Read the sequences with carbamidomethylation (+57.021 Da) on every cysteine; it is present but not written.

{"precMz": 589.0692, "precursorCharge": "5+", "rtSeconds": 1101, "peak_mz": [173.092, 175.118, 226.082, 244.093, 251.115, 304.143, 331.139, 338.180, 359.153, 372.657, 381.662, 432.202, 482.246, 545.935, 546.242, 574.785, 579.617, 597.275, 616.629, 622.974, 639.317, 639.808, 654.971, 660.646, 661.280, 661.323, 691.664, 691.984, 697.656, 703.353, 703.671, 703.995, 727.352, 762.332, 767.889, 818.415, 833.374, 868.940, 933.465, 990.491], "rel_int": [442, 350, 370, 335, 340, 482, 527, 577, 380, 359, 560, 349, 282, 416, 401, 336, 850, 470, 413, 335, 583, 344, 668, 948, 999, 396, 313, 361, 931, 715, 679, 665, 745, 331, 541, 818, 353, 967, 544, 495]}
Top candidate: RM[Oxidation]QNDTAENETTEKEEKSESRQER
Certainty: firm
Close rivals: n/a
Monoisotopic mass: 2940.3115 Da
Mass error: -0.7 ppm
Matched intensity: 42%
Bond coverage: 12 of 23
Protein's organism: Homo sapiens
Observed mass: 2940.310 Da
Peak annotations: y1+ 175.118, y5++ 338.180, y9++ 574.785, y11++ 703.353, y13+++ 545.935, y14+++ 579.617, y16+++ 660.646, b2+ 304.143, b3+ 432.202, b4+ 546.242, b5++ 331.139, b6++ 381.662, b4-CH4SO+ 482.246, b5-CH4SO+ 597.275, b6-H2O++ 372.657, internal-TA 173.092, internal-EN-H2O 226.082, internal-EN 244.093

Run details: The biological material was derived from Homo sapiens. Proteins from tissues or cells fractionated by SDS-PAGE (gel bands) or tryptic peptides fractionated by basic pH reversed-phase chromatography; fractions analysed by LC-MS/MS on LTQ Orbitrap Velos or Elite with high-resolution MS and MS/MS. Experimental condition: clinical group: histologically normal; time: fetal; material: gut; extract: basic reversed-phase peptide fractionation; method: basic reversed-phase fractionation, LTQ Orbitrap Elite; fraction: 01. Proteolytic enzyme: trypsin. Tandem mass spectra were obtained by HCD.